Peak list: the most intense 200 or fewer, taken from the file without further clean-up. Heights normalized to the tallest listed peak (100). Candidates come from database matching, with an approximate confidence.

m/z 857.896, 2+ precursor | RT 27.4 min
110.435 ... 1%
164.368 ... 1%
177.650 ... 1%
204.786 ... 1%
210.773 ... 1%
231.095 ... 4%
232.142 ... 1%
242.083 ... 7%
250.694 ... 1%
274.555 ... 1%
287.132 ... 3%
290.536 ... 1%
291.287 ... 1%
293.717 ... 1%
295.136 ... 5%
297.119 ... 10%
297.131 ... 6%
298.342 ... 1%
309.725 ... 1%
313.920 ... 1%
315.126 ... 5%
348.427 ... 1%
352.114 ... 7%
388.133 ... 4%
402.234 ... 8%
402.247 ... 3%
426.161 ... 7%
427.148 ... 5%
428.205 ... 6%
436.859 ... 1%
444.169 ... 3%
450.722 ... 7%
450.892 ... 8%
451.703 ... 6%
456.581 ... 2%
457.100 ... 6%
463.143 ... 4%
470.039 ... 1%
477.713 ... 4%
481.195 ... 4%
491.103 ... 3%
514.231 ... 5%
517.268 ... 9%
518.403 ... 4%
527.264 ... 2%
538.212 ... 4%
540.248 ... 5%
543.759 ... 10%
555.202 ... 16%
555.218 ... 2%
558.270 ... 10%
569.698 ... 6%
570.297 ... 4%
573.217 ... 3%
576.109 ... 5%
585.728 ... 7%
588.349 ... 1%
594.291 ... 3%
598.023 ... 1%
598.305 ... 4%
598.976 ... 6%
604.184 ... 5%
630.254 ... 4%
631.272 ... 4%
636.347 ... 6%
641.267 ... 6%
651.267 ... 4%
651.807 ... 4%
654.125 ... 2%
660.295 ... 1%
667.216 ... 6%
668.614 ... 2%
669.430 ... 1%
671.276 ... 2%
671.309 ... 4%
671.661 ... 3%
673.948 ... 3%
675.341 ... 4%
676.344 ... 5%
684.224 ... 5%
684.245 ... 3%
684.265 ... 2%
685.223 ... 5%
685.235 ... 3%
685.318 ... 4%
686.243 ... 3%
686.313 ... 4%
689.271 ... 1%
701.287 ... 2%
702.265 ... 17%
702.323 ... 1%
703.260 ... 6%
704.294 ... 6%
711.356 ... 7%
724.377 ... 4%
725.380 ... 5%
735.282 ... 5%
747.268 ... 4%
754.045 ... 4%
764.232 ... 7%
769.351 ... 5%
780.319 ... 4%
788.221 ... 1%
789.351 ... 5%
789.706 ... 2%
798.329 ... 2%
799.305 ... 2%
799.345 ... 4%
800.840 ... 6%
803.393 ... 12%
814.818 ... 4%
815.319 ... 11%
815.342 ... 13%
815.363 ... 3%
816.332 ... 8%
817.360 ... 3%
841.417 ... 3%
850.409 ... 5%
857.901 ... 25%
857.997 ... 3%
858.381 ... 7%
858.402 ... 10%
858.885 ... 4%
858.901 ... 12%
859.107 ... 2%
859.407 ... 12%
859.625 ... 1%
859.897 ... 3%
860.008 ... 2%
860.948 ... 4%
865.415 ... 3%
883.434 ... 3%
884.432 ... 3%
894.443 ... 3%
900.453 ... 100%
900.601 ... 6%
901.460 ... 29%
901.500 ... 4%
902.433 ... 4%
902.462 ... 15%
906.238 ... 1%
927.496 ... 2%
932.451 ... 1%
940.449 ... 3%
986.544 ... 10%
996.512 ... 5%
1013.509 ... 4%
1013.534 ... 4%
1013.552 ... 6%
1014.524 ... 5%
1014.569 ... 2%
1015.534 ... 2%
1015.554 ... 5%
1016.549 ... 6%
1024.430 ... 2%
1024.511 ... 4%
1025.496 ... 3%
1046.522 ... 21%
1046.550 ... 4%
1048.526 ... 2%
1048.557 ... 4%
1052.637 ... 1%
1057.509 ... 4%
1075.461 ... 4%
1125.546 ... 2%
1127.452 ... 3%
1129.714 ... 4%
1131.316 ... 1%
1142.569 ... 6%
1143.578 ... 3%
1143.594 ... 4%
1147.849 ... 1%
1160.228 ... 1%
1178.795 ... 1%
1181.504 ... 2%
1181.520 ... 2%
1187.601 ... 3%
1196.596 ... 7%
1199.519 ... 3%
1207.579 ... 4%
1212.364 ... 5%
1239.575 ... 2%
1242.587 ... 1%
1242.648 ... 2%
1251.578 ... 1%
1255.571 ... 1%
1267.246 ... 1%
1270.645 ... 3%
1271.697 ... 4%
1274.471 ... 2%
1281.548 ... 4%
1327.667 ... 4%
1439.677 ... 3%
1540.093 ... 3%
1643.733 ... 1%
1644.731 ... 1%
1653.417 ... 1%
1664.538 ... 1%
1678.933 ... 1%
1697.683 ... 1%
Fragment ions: 900.453 y8, 901.460 y8 iso1, 857.901 parent^2, 702.265 b6, 555.202 b5-H2O, 902.462 y8 iso2, 815.342 b7, 803.393 y7, 859.407 parent^2 iso3, 858.901 parent^2 iso2, 858.402 parent^2 iso1, 517.268 y4, 450.722 y8^2, 1142.569 y10, 996.512 y9-NH3, 685.223 b6-NH3, 427.148 b4-H2O, 231.095 a2, 1013.534 y9, 388.133 b3, 570.297 y5-H2O, 1327.667 y12, 675.341 y6, 573.217 b5, 684.245 b6-H2O, 402.247 y3, 444.169 internal EEGQ, 287.132 internal QSA, 1143.578 y10 iso1, 1270.645 y11, 1439.677 y13-NH3, 883.434 y8-NH3, 798.329 b7-NH3, 1125.546 y10-NH3, 1181.504 b11-NH3
Proposed sequence: EEEGQELPQSADVQR
Est. probability: 99%
Close rivals: none
Mods: none | Chemical formula: C69H111N21O30 | Explained intensity: 38% | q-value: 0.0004 | From protein: Nestin (NES, P48681) | Species: Homo sapiens | Observed mass: 1713.777 Da | Specificity: one end was not made by the enzyme | Order taken from the database: S10-A11, V13-R15

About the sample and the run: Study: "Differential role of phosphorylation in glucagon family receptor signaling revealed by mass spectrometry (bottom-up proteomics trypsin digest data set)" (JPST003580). Taxon: Homo sapiens. The sample: strain: FreeStyle 293-F; material: cells; treatment: glucagon (1-29); dose: 1 µM; time: 10 min. The digestion used trypsin.